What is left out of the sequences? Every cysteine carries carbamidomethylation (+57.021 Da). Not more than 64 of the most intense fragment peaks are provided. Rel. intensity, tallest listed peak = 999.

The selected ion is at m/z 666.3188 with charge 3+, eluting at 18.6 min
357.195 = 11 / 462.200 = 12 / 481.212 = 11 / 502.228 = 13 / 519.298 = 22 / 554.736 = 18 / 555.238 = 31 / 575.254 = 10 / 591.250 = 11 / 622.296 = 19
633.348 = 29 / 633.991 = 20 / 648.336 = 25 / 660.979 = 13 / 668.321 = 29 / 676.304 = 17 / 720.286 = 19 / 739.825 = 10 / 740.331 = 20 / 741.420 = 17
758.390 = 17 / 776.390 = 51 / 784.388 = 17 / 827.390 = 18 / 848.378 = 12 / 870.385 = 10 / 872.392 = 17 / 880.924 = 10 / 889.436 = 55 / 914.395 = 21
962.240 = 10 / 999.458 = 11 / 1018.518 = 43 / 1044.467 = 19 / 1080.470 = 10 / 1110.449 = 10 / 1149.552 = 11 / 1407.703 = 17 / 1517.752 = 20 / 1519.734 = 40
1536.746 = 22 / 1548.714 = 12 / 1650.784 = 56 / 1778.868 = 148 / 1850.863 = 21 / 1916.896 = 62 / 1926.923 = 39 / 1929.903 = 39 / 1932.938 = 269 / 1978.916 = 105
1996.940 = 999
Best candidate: AM(ox)KDEEKMELQEMQLK 50%; or AM(ox)KDEEKMEIQEMQLK 50%
Fragment matches for the first candidate: 519.298 = y4, 648.336 = y5 +E, 776.390 = y6 +Q, 1018.518 = y8 +EL, 1149.552 = y9 +M, 1650.784 = y13, 1778.868 = y14 +K, 462.200 = b4, 591.250 = b5 +E, 720.286 = b6 +E, 848.378 = b7 +K, 554.736 = b9²⁺ +ME, 739.825 = b12²⁺ +LQE, 1850.863 = b15 +MQL, 758.390 = y6-H2O, 1517.752 = y12-H2O, 880.924 = y14-H2O²⁺, 481.212 = b8-H2O²⁺, 1044.467 = b9-CH4SO, 1996.940 = precursor, 502.228 = internal-MELQ

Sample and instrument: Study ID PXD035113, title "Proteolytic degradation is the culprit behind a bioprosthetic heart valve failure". Sample organism: Homo sapiens. The protease used was trypsin. The instrument used was maXis.